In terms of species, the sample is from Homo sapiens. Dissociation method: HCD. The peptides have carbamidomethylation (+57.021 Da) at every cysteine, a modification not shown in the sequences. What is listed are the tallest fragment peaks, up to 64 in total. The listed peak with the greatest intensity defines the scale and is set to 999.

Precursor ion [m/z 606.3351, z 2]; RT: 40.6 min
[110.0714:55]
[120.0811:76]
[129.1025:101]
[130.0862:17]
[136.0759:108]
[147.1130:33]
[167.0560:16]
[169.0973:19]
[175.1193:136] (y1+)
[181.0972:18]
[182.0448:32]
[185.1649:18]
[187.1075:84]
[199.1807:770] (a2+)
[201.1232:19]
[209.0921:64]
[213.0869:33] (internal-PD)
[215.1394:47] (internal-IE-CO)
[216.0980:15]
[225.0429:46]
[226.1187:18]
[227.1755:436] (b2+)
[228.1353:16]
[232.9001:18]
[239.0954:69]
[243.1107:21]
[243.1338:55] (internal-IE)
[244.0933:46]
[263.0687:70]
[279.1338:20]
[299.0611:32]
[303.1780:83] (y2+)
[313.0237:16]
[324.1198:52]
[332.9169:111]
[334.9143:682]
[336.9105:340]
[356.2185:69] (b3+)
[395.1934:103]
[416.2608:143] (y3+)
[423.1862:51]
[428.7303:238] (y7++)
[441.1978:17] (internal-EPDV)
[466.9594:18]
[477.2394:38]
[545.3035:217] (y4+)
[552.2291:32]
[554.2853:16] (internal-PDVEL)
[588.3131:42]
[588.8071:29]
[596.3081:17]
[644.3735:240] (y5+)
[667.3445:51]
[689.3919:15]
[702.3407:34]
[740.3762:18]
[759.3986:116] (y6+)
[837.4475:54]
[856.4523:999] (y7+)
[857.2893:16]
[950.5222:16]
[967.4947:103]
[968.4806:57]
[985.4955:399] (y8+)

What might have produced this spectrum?
1) LIEPDVELQR	99%

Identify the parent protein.
Armadillo repeat-containing protein 8 (ARMC8, Q8IUR7), residues 307 to 316.

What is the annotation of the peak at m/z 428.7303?
m/z 428.7303 is labelled y7++, which refers to the last 7 residues (PDVELQR), charge 2+.